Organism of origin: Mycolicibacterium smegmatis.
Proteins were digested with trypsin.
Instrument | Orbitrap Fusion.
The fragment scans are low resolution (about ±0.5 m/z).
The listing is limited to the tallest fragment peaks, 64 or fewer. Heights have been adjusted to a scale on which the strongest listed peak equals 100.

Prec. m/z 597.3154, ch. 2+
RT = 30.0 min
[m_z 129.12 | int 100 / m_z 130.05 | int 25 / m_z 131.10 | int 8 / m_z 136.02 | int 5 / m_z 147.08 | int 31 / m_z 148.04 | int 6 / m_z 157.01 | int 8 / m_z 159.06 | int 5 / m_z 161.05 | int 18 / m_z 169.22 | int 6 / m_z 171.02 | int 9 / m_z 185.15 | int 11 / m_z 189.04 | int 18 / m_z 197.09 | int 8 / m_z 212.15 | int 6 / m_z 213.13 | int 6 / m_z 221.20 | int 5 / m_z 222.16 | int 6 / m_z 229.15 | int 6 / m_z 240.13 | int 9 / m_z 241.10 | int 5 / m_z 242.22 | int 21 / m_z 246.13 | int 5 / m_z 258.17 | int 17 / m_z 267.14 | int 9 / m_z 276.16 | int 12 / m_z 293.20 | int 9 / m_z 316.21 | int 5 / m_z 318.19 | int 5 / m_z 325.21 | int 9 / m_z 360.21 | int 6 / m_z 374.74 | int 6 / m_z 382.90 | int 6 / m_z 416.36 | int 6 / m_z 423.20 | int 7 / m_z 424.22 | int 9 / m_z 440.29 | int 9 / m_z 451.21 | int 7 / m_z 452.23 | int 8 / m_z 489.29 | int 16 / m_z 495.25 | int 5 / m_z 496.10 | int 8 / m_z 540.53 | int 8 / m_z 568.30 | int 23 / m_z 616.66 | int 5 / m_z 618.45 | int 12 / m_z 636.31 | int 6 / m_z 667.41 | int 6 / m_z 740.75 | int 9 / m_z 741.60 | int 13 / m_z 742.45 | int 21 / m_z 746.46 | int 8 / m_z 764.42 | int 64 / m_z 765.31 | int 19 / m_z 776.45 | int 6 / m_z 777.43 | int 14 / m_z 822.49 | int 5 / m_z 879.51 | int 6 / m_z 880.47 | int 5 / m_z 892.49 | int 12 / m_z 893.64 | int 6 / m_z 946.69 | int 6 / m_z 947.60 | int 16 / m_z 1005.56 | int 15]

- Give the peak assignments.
  y1 147.08
y2 276.16
y4 568.30
y5 667.41
y6 764.42
y7 892.49
y8 1005.56
b2 189.04
y1-H2O 129.12
y2-H2O 258.17
y5-H2O++ 325.21
y6-H2O 746.46
b2-H2O 171.02
a2 161.05
immonium Y 136.02
y6 M+1 765.31
y7 M+1 893.64

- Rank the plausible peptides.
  {"GMLKPVYEEK": "secure"}